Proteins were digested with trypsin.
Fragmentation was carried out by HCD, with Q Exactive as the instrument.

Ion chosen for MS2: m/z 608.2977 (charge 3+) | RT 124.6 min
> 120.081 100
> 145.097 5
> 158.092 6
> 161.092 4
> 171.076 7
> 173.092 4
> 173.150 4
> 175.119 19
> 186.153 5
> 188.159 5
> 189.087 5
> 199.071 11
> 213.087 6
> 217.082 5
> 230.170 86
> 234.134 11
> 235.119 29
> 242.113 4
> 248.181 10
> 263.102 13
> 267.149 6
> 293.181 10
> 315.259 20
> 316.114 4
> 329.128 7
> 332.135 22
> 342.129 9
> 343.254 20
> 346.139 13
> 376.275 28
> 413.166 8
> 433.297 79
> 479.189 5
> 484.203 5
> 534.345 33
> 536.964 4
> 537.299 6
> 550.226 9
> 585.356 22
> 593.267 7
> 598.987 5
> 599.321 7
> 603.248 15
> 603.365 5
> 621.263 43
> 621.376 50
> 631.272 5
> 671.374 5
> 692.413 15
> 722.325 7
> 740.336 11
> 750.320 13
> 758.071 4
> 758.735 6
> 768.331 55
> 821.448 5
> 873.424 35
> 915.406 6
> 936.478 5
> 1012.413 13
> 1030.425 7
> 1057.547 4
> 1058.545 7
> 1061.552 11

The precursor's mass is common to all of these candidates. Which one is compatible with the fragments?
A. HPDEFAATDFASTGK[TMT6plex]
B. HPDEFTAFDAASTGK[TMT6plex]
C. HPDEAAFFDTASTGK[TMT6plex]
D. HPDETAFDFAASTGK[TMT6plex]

C, namely HPDEAAFFDTASTGK[TMT6plex]. Number of matched b and y ions: 9 for A, 8 for B, 12 for C and 7 for D.

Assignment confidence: near certain, 99%
Ion assignments:
imm. F: 120.081
int(TA-CO): 145.097
int(ST-CO): 161.092
int(ST-H2O): 171.076
int(TA): 173.092
int(ST): 189.087
int(DT-H2O): 199.071
int(PD): 213.087
int(DT): 217.082
cleaved tag: 230.170
b2: 235.119
int(FD): 263.102
int(DEA): 316.114
b3-H2O: 332.135
int(PDE): 342.129
y1: 376.275
int(PDEA): 413.166
y2: 433.297
b4: 479.189
int(PDEAA): 484.203
y3: 534.345
b5: 550.226
a6: 593.267
b6-H2O: 603.248
y4-H2O: 603.365
b6: 621.263
y4: 621.376
int(PDEAAF): 631.272
y5: 692.413
a7: 740.336
b7-H2O: 750.320
b7: 768.331
b8: 915.406
b9-H2O: 1012.413
b9: 1030.425